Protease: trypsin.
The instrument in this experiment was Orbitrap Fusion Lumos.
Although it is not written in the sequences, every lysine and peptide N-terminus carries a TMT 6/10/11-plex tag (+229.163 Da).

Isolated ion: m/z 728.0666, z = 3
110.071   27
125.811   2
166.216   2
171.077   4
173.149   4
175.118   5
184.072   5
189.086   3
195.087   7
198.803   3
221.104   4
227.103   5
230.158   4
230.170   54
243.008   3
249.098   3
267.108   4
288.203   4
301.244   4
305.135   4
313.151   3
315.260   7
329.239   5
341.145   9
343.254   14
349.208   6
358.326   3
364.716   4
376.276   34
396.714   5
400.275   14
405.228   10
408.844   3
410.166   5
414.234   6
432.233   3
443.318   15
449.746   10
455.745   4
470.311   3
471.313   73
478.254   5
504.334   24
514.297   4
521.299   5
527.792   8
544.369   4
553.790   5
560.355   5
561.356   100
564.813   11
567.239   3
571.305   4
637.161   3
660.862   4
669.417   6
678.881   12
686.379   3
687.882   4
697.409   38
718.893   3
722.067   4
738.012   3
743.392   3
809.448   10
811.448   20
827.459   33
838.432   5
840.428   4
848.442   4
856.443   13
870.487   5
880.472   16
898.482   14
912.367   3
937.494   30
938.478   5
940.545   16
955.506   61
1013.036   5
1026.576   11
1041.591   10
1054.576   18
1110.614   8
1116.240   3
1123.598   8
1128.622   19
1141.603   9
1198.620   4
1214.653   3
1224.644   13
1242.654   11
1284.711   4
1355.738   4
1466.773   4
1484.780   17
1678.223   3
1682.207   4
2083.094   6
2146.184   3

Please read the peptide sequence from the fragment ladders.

The precursor ion (m/z 728.0666, charge 3+) has a neutral mass of 2181.178 Da.

For the y series, read from the C-terminus and start from water plus a proton (19.018):
y1 376.276: +357.258 = K(+229.16)
y2 504.334: +128.058 = Q
y3 561.356: +57.022 = G
y5 827.459: +266.103 = a gap that could be E + H
y6 940.545: +113.086 = L/I
y7 1041.591: +101.046 = T
y8 1128.622: +87.031 = S
y ion 1284.711: +156.089 = a gap that could be R, or G + V
Gap from the last y ion to MH+: 897.47 = a gap (residues unknown)

b series from the N-terminal end, starting value H+ (1.007):
b1 343.254: +342.247 = L/I with the terminal +229.16
b2 400.275: +57.021 = G
b3 471.313: +71.038 = A
b5 697.409: +226.096 = a gap that could be E + P
b6 811.448: +114.039 = N
b7 898.482: +87.034 = S
b8 955.506: +57.024 = G
b9 1054.576: +99.070 = V
b10 1141.603: +87.027 = S
b11 1242.654: +101.051 = T
b12 1355.738: +113.084 = L/I
b13 1484.780: +129.042 = E

Between the cleavages of b 1484.780 and y 561.356, by the precursor mass: 137.06 = H

These singly charged ions give only part of the sequence: LGA{226.096}NSGVSTLEHGQK. Read L as L or I.

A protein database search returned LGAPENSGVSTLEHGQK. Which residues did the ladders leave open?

The gap of 226.096 is PE, calculated 226.095.
Whole peptide: calculated 2181.180 Da, measured 2181.178.

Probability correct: 99%
Fragment assignments: 110.07 is imm(H); 171.08 is internal ST-H2O; 189.09 is internal ST; 195.09 is internal HG; 227.10 is internal PE; 230.17 is intact tag; 249.10 is internal EH-H2O; 267.11 is internal EH; 315.26 is a1; 341.15 is internal PEN; 343.25 is b1; 376.28 is y1; 400.28 is b2; 405.23 is y5-H2O++; 414.23 is y5++; 443.32 is a3; 471.31 is b3; 504.33 is y2; 521.30 is y7++; 561.36 is y3; 564.81 is y8++; 669.42 is a5; 686.38 is y11++; 697.41 is b5; 722.07 is precursor-H2O+++; 743.39 is y12++; 809.45 is y5-H2O; 811.45 is b6; 827.46 is y5; 856.44 is y14++; 870.49 is a7; 880.47 is b7-H2O; 898.48 is b7; 937.49 is b8-H2O; 938.48 is b8-NH3; 940.55 is y6; 955.51 is b8; 1026.58 is a9; 1041.59 is y7; 1054.58 is b9; 1110.61 is y8-H2O; 1123.60 is b10-H2O; 1128.62 is y8; 1141.60 is b10; 1214.65 is a11; 1224.64 is b11-H2O; 1242.65 is b11; 1284.71 is y10; 1355.74 is b12; 1466.77 is b13-H2O; 1484.78 is b13